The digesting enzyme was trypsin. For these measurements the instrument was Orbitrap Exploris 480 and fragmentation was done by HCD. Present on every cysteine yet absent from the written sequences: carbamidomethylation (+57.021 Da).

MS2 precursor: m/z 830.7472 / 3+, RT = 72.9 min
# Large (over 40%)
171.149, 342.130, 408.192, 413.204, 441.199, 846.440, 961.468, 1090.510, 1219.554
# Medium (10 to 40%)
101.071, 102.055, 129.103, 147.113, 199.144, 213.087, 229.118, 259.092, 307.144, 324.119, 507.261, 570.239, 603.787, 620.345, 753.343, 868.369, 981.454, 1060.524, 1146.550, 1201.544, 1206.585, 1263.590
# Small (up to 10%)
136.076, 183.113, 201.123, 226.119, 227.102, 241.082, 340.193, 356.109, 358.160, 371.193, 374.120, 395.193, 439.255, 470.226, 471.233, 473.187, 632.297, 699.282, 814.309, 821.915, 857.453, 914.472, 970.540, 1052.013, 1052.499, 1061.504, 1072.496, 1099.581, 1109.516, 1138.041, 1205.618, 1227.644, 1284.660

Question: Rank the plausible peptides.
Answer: VVGDPFKGGIEQGPQIDSDQFEK
How sure: almost certain, 99%

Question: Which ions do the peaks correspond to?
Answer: 101.071 imm. Q, 102.055 imm. E, 129.103 y1-H2O, 147.113 y1, 171.149 a2, 199.144 b2, 371.193 b4, 603.787 y10^2, 632.297 y11^2, 753.343 y6, 857.453 b9, 868.369 y7, 961.468 b19-H2O^2, 970.540 b10, 981.454 y8, 1052.013 y19-NH3^2, 1060.524 y19^2, 1099.581 b11, 1109.516 y9, 1138.041 y21-NH3^2, 1146.550 y21^2, 1227.644 b12, 1263.590 y11, 1284.660 b13

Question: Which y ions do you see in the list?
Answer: y1, y6, y7, y8, y9, y10, y11, y19 and y21.

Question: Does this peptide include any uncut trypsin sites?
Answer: Missed after K7; count 1.

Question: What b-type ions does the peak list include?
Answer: b2, b4, b9, b10, b11, b12 and b13.

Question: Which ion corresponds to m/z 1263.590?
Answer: m/z 1263.590 is due to y11, that is, the last 11 residues (GPQIDSDQFEK), charge 1+.